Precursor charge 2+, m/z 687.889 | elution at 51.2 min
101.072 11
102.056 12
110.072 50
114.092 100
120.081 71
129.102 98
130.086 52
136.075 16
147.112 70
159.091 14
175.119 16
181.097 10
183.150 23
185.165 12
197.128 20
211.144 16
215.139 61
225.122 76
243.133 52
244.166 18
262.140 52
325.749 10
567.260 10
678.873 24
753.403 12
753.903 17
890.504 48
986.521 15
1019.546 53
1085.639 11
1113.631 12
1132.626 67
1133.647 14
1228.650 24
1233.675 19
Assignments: 147.112 y1 +K | 262.140 y2 +D | 890.504 y7 | 1019.546 y8 +E | 1132.626 y9 +L | 1233.675 y10 +T | 243.133 b2 +(ac)-VT | 1113.631 b9 | 1228.650 b10 +D | 129.102 y1-H2O | 130.086 y1-NH3 | 225.122 b2-H2O | 114.092 a1 | 215.139 a2 | 678.873 precursor-H2O^2 | 197.128 int(PV) | 102.056 E immonium | 136.075 Y immonium
Peptide call: (ac)-VTLEYRPVIDK
Reliability: high
Not ruled out: none close
Modified residues: acetylation on the N-terminus
Elemental formula: C63H103N15O19
Calculated mass: 1373.7555 Da
Matched intensity: 72%
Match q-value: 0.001
Neutral mass: 1373.763 Da
Order taken from the database: Y5-I9

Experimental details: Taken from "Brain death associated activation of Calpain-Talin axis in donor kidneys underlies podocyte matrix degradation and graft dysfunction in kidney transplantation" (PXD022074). The sample was sourced from Homo sapiens. Sample conditions: run type: fraction series; material: kidney cortex biopsy, pooled; fraction: gel slice 11. Protease: trypsin. The peptides were measured on Q Exactive HF.